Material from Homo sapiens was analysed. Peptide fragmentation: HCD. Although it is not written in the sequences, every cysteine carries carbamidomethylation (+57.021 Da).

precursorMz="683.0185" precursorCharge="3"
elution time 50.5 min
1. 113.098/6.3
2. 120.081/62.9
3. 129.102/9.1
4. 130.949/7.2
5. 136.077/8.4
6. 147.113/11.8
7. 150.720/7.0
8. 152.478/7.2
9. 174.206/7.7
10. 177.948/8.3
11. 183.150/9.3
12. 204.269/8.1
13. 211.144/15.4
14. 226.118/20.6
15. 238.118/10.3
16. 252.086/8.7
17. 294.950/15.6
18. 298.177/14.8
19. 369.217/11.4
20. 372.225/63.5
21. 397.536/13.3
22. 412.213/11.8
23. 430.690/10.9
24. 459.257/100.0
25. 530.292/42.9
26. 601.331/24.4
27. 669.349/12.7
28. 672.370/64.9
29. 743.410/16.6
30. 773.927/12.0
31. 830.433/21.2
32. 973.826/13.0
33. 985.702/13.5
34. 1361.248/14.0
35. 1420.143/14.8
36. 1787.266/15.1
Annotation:
m/z 147.113: y1 +K
m/z 372.225: y3 +PQ
m/z 459.257: y4 +S
m/z 530.292: y5 +A
m/z 601.331: y6 +A
m/z 672.370: y7 +A
m/z 743.410: y8 +A
m/z 830.433: y9 +S
m/z 369.217: b4
m/z 669.349: b8
m/z 129.102: y1-H2O
m/z 238.118: b3-H2O
m/z 183.150: internal PL-CO
m/z 211.144: internal PL
m/z 226.118: internal PQ
m/z 298.177: internal SPL
m/z 120.081: imm(F)
Call: ASPLSAAAATAASFSAAAASPQK (good)
PTMs: none
Formula: C88H143N25O31
Monoisotopic mass: 2046.0382 Da
Mass error: -2.2 ppm
Intensity explained: 72%
Cleavages seen: 10 of 22
Species: Homo sapiens
Observed mass: 2046.034 Da